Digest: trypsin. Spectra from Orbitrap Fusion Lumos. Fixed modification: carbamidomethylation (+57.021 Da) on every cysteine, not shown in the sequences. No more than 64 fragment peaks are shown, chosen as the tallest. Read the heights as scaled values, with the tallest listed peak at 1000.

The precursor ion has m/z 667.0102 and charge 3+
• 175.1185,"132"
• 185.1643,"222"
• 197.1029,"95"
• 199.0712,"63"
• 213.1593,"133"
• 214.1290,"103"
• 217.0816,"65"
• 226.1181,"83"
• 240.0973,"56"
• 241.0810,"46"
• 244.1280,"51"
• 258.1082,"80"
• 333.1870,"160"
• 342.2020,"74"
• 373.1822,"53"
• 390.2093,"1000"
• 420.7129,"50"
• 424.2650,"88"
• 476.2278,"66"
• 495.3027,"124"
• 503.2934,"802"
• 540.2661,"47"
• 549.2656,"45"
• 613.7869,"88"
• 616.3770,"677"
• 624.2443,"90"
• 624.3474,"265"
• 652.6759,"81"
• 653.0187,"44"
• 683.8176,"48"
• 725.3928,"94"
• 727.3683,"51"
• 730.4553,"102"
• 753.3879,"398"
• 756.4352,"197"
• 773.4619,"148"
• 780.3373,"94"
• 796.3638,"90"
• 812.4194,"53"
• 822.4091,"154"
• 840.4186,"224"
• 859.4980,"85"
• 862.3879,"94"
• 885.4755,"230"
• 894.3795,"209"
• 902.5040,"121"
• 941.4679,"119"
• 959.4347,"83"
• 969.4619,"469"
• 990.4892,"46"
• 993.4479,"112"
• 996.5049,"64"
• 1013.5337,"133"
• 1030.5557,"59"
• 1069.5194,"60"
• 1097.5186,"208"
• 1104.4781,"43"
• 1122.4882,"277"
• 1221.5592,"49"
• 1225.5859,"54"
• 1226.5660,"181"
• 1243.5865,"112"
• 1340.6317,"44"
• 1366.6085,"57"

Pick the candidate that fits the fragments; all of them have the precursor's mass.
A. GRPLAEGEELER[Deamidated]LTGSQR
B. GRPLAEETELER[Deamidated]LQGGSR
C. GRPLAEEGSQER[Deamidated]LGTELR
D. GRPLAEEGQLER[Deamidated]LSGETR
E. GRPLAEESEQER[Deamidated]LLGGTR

GRPLAEESEQER[Deamidated]LLGGTR, candidate E. The counts of b and y ions that match are 6 for A, 8 for B, 6 for C, 7 for D and 20 for E.

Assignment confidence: 90%
Marked peaks:
y(1)	175.1185
y(3)	333.1870
y(4)	390.2093
y(5)	503.2934
y(6)	616.3770
y(7)	773.4619
y(8)	902.5040
y(9)	1030.5557
b(2)	214.1290
b(4)	424.2650
b(5)	495.3027
b(6)	624.3474
b(7)	753.3879
b(8)	840.4186
b(8) 2+	420.7129
b(9)	969.4619
b(10)	1097.5186
b(10) 2+	549.2656
b(11)	1226.5660
b(11) 2+	613.7869
y(4)-NH3	373.1822
y(7)-NH3	756.4352
y(8)-NH3	885.4755
y(9)-NH3	1013.5337
b(2)-NH3	197.1029
b(8)-H2O	822.4091
b(9)-H2O 2+	476.2278
b(12)-NH3 2+	683.8176
a(7)	725.3928
a(8)	812.4194
a(9)	941.4679
a(10)	1069.5194
int(ES-H2O)	199.0712
int(ES)	217.0816
int(EQ-H2O)	240.0973
int(EQ)	258.1082
int(PLAEE)	540.2661